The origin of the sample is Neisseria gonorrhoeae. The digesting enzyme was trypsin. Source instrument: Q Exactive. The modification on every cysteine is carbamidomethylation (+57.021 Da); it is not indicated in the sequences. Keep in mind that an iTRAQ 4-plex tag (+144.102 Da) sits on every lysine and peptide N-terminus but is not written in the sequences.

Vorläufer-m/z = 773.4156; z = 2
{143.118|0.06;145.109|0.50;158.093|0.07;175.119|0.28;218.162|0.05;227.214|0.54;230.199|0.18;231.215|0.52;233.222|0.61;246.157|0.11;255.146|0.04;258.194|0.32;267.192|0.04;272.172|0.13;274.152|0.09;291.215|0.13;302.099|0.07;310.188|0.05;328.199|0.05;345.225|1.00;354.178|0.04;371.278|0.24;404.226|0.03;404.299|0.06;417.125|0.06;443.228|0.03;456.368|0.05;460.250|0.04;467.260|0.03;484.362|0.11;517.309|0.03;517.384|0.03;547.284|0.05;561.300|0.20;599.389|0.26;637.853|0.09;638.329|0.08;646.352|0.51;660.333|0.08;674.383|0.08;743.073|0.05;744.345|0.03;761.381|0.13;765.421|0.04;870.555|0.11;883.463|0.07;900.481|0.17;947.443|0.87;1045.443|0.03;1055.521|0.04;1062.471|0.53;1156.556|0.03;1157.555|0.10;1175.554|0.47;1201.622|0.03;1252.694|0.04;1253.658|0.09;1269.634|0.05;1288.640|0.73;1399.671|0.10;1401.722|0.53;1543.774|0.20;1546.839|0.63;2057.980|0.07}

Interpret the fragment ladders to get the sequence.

Given a precursor m/z of 773.4156 and a charge of 2+, the neutral mass equals 1544.817 Da.

y ions: C-terminus first, starting mass water plus a proton (19.018):
y1 175.119: +156.101 = R
y3 345.225: +170.106 = a mass that would fit A + V, or G + L/I
y4 460.250: +115.025 = D
y5 547.284: +87.034 = S
y6 646.352: +99.068 = V
y7 761.381: +115.029 = D
y? 947.443: +186.062 = a mass that would fit W, or A + D, or E + G
y? 1062.471: +115.028 = D
y? 1175.554: +113.083 = L/I
y? 1288.640: +113.086 = L/I
Step from the last y ion to MH+: 257.18 = L/I with the terminal +144.10

We read the b series from the N-terminus, starting from a proton (1.007):
b1 258.194: +257.187 = L/I with the terminal +144.10
b2 371.278: +113.084 = L/I
b3 484.362: +113.084 = L/I
b4 599.389: +115.027 = D
b? 900.481: +301.092 = a mass that would fit D + W

Putting the steps together: LLLD[186.062]DVSD[170.106]R. This is not a full sequence. L stands for leucine or isoleucine, which have the same mass.

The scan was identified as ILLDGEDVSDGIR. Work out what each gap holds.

- GE: calculated 186.064, observed 186.062
- GI: calculated 170.106, observed 170.106
Whole peptide: calculated 1544.817 Da, measured 1544.817.

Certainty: secure, 99%
Ion assignments:
- y_3, 345.225
- y_9, 947.443
- y_12, 1288.640
- y_10, 1062.471
- y_6, 646.352
- whole tag, 145.109
- y_11, 1175.554
- b_1, 258.194
- y_1, 175.119
- b_4, 599.389
- b_2, 371.278
- a_1, 230.199
- b_7, 900.481
- y_7, 761.381
- b_3, 484.362
- y_11-H2O, 1157.555
- DGE internal, 302.099
- y_1-NH3, 158.093
- DGED internal, 417.125
- y_5, 547.284
- y_3-NH3, 328.199
- a_3, 456.368
- y_4, 460.250
- y_10-NH3, 1045.443
- y_4-NH3, 443.228